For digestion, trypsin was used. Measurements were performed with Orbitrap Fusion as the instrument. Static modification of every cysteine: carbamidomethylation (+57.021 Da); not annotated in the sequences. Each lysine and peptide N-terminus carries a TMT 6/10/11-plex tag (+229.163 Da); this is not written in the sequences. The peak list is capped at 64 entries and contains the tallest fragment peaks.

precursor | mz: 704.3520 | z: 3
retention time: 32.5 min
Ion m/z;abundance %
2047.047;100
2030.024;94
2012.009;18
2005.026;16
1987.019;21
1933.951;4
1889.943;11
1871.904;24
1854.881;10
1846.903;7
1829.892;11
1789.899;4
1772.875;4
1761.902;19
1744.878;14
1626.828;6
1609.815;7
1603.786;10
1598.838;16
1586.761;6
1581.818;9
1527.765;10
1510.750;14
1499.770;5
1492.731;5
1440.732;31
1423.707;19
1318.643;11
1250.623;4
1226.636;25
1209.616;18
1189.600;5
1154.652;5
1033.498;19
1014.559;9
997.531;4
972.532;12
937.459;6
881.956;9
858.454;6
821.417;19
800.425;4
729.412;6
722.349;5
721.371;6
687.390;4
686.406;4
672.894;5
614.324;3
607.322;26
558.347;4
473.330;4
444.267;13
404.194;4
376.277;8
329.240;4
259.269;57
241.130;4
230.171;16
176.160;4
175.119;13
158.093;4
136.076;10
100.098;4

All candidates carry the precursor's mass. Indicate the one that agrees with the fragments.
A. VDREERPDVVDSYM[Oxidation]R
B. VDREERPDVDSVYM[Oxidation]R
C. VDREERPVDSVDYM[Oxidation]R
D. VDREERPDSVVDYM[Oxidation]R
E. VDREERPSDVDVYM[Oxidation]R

Option B, VDREERPDVDSVYM[Oxidation]R.

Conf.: confident, 99%
Matched peaks: 136.076 [imm. Y] | 158.093 [y(1)-NH3] | 175.119 [y(1)] | 230.171 [whole tag] | 329.240 [b(1)] | 444.267 [b(2)] | 607.322 [y(5)-CH4SO] | 722.349 [y(6)-CH4SO] | 729.412 [b(4)] | 821.417 [y(7)-CH4SO] | 858.454 [b(5)] | 997.531 [b(6)-NH3] | 1014.559 [b(6)] | 1033.498 [y(9)-CH4SO] | 1189.600 [y(10)-CH4SO] | 1209.616 [b(8)-NH3] | 1226.636 [b(8)] | 1318.643 [y(11)-CH4SO] | 1423.707 [b(10)-NH3] | 1440.732 [b(10)] | 1499.770 [a(11)] | 1510.750 [b(11)-NH3] | 1527.765 [b(11)] | 1598.838 [a(12)] | 1603.786 [y(13)-CH4SO] | 1609.815 [b(12)-NH3] | 1626.828 [b(12)] | 1761.902 [a(13)] | 1772.875 [b(13)-NH3] | 1789.899 [b(13)]